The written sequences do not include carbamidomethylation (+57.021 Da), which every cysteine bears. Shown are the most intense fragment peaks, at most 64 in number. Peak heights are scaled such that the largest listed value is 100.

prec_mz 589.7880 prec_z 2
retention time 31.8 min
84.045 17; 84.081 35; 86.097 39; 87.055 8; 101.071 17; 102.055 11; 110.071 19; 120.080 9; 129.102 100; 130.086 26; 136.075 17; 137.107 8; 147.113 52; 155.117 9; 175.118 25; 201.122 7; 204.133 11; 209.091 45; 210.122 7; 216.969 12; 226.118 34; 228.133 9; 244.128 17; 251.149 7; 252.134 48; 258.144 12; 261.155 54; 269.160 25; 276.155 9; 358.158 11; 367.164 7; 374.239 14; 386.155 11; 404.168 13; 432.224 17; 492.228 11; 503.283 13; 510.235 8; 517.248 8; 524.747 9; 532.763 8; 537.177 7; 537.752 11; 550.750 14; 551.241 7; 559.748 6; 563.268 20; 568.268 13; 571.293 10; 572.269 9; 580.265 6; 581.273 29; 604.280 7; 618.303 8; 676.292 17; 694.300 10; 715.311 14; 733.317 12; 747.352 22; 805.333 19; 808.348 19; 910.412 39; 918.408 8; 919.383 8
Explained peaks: y1 = 147.113, y2 = 261.155, y3 = 374.239, y4 = 503.283, y5 = 618.303, y6 = 747.352, y7 = 910.412, b2 = 269.160, b3 = 432.224, b5 = 676.292, b6 = 805.333, b7 = 918.408, y1-H2O = 129.102, y1-NH3 = 130.086, y2-NH3 = 244.128, b2-H2O = 251.149, b2-NH3 = 252.134, parent-NH3²⁺ = 581.273, internal IN = 228.133, internal DEI = 358.158, immonium E-H2O = 84.045, immonium K-NH3 = 84.081, immonium L/I = 86.097, immonium N = 87.055, immonium E = 102.055, immonium Y = 136.075
Sequence: (+26)-NKYEDEINK
P(correct): 0.90
Residues the ladder does not order: N1-K2

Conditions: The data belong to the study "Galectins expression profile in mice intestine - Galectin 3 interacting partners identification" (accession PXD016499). The sample comes from Mus musculus. Recorded for this sample: strain: C57BL/6; material: jejunum enterocytes. The peptides come from proteins digested with trypsin. Fragmentation used: HCD.